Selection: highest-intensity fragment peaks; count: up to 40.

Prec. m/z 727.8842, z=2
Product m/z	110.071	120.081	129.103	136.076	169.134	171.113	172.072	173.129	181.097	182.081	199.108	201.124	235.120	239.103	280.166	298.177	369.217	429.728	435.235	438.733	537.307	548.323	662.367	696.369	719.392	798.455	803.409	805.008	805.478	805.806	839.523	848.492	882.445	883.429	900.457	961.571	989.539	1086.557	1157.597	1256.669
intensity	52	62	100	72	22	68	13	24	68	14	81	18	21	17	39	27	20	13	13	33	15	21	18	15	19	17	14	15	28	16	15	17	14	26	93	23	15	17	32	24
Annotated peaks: immonium H (110.071), immonium Y (136.076), a2 (171.113), int(NG) (172.072), int(TV-CO) (173.129), b2-H2O (181.097), y1 (182.081), b2 (199.108), int(TV) (201.124), int(PH) (235.120), y2 (239.103), b3-H2O (280.166), b3 (298.177), b4 (369.217), b9-H2O 2+ (429.728), int(PHSI) (435.235), b9 2+ (438.733), b6-H2O (537.307), int(PHSII) (548.323), int(PHSIIN) (662.367), y7 (803.409), y8-H2O (882.445), y8-NH3 (883.429), y8 (900.457), b10 (989.539), y10 (1086.557), y11 (1157.597), y12 (1256.669)
Assignment: PTVASVPHSIINGY
P(correct): 99%
Alternative assignments: -
Modifications: none
Formula: C66H103N17O20
Backbone bonds with an ion: 9 of 13
Measured neutral mass: 1453.754 Da

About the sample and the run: Species in the dataset: Escherichia coli and Homo sapiens. Experimental condition: strain: A549; material: cells. These are peptides measured without any protease digest. MS instrument: Orbitrap Exploris 480 | fragmentation: HCD.